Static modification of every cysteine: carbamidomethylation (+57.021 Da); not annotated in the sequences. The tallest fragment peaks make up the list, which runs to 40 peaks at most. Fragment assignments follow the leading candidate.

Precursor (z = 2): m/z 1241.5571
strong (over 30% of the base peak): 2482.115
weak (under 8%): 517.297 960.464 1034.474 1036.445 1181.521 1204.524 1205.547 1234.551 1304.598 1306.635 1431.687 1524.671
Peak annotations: {"y5": 517.297, "y10": 960.464, "y12 +DE": 1204.524, "y14 +QV": 1431.687, "precursor": 2482.115}
Peptide call: ILSEENDSYQVDEAEDGAAGLEK (confidence 60%)

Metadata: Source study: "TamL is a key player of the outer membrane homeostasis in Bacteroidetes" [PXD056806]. Taxon: Flavobacterium johnsoniae. Cleavage enzyme: trypsin. These spectra were measured on timsTOF Pro.